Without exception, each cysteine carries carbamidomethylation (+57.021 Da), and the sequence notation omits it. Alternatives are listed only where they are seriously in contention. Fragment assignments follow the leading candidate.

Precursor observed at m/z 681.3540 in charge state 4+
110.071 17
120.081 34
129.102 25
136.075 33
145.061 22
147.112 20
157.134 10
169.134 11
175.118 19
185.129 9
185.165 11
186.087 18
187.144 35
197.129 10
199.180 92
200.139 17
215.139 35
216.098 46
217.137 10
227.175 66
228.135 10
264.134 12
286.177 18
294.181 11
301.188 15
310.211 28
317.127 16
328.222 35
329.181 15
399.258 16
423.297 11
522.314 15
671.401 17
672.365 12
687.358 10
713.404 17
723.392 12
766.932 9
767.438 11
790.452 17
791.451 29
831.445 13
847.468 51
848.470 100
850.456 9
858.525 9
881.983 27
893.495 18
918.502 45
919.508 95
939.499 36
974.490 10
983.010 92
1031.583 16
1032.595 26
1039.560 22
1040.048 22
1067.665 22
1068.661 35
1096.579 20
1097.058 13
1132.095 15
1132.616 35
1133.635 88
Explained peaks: 175.118 -> y1 +R; 522.314 -> y4 +PLH; 723.392 -> y6 +SN; 893.495 -> y8 +GI; 766.932 -> y13++; 881.983 -> y15++ +TE; 939.499 -> y16++ +D; 983.010 -> y17++ +S; 1039.560 -> y18++ +L; 1096.579 -> y19++ +N; 1132.095 -> y20++ +A; 145.061 -> b2 +SG; 216.098 -> b3 +A; 329.181 -> b4 +I; 974.490 -> y17-NH3++; 301.188 -> a4; 317.127 -> int MAN; 110.071 -> imm. H; 767.438 -> y13++ isotope
ID: SGAIMANLSDTEIQREIGISNPLHR (prob. 99%)
Mods: none; Elemental formula: C114H192N36O39S; Calculated mass: 2721.3868 Da; Error: +0.0 ppm; Intensity explained: 26%; Bonds covered: 14 of 24; Residues whose order the peaks leave open: S1-G2, T11-E12, I13-I17, G18-I19, S20-N21, P22-H24
Probably mixed in: IITLAGPTNAIFK (2+), giving 147.112 -> y1; 227.175 -> b2; 294.181 -> y2; 328.222 -> b3; 847.468 -> y8; 918.502 -> y9; 1031.583 -> y10

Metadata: Species listed for the study: Homo sapiens and Mus musculus. Sample conditions: strain: C57BL/6; material: cerebellum; genotype: wild type; extract: whole tissue lysate (8 M urea); method: Orbitrap Exploris 480. Enzyme used for proteolysis: trypsin. Fragmentation | HCD.